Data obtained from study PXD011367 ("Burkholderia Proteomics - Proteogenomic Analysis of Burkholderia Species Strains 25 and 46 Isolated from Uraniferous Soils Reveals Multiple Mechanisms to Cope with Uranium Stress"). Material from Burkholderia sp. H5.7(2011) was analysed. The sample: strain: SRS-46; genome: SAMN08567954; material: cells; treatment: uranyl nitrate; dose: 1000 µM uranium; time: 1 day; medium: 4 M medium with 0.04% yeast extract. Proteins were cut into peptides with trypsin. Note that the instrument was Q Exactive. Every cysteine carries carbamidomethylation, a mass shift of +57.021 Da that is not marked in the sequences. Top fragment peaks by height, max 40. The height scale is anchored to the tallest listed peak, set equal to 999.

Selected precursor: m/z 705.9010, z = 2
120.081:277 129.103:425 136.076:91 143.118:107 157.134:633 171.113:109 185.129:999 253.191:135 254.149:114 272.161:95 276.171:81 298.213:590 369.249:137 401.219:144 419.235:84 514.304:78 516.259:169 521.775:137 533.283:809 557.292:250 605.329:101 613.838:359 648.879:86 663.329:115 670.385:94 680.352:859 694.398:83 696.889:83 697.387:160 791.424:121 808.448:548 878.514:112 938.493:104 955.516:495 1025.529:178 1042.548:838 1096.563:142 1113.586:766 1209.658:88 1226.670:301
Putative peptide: ALLASFKFPFRN, 0.99
Modifications: none
Molecular formula: C69H103N17O15
Mass error: +3.9 ppm
Cleavages seen: 8 of 11
Precursor neutral mass: 1409.787 Da
Residues the ladder does not order: P9-N12
Peaks accounted for: {"imm(F)": 120.081, "a2": 157.134, "b2": 185.129, "LAS-H2O internal": 254.149, "LAS internal": 272.161, "FK internal": 276.171, "b3": 298.213, "b4": 369.249, "y4-NH3": 516.259, "y8 2+": 521.775, "y4": 533.283, "y9 2+": 557.292, "y10-NH3 2+": 605.329, "y10 2+": 613.838, "y5-NH3": 663.329, "y11 2+": 670.385, "y5": 680.352, "prec-H2O 2+": 696.889, "prec-NH3 2+": 697.387, "y6-NH3": 791.424, "y6": 808.448, "b8": 878.514, "y7-NH3": 938.493, "y7": 955.516, "y8-NH3": 1025.529, "y8": 1042.548, "y9-NH3": 1096.563, "y9": 1113.586, "y10": 1226.670}